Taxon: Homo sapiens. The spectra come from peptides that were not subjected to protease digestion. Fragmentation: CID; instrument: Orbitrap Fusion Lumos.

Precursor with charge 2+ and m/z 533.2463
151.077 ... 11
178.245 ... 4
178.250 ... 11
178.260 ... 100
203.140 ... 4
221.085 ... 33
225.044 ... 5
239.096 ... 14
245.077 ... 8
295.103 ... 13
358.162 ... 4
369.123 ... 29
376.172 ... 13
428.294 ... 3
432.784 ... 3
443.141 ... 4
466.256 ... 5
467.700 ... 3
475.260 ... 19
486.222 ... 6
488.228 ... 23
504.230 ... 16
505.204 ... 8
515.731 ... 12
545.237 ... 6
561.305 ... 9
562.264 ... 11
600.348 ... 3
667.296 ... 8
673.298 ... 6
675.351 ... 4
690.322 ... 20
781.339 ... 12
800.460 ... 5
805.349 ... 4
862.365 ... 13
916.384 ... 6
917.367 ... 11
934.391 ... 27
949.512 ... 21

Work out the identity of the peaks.
m/z 376.172: y(3)
m/z 504.230: y(4)
m/z 667.296: y(5)
m/z 781.339: y(7)
m/z 562.264: b(6)
m/z 690.322: b(7)
m/z 805.349: b(8)
m/z 934.391: b(9)
m/z 358.162: y(3)-H2O
m/z 486.222: y(4)-H2O
m/z 545.237: b(6)-NH3
m/z 673.298: b(7)-NH3
m/z 916.384: b(9)-H2O
m/z 917.367: b(9)-NH3

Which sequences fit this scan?
GLNGGYQDEL
Match confidence: 99%
Lower-ranked matches: -

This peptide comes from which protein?
Protein CBFA2T2 (CBFA2T2, O43439), residues 325 to 334.

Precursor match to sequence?
The theoretical m/z is 533.2460, which gives an error of +0.6 ppm.